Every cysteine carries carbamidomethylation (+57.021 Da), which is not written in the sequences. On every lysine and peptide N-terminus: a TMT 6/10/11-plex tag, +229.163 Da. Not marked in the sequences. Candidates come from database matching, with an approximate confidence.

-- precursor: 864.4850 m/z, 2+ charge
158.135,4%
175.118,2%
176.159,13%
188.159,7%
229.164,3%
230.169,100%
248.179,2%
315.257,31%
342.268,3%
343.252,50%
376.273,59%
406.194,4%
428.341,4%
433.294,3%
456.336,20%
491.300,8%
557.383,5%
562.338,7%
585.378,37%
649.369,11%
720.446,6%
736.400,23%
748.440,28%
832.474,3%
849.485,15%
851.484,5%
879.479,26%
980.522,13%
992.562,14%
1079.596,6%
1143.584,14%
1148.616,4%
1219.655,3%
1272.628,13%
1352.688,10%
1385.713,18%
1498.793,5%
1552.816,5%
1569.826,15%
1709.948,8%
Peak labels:
ion	m/z
y1+ +K	376.273
y2+ +D	491.300
y3+ +A	562.338
y4+ +S	649.369
y5+ +S	736.400
y6+ +I	849.485
y7+ +M	980.522
y8+ +Y	1143.584
y9+ +E	1272.628
y10+ +I	1385.713
b1+ +I	343.252
b2+ +I	456.336
b3+ +E	585.378
b4+ +Y	748.440
b5+ +M	879.479
b6+ +I	992.562
b7+ +S	1079.596
b10+ +SAD	1352.688
b8-H2O+	1148.616
b9-H2O+	1219.655
a1+	315.257
a2+	428.341
a3+	557.383
a4+	720.446
a5+	851.484
int(IEY)	406.194
intact tag	230.169
Peptide matches:
1. IIEYMISSADK	99%
Modified residues: only the fixed ones
Molecular formula: C72[13C]8H132N14[15N]2O23S
Explained intensity: 88%
Protein match: Formimidoyltransferase-cyclodeaminase (NEMVEDRAFT_v1g162049, A7RRV9)
Location: 353-363
Taxon: Nematostella vectensis
Neutral mass: 1726.955 Da

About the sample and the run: Organism: Nematostella vectensis. The digesting enzyme was trypsin. MS used: Q Exactive.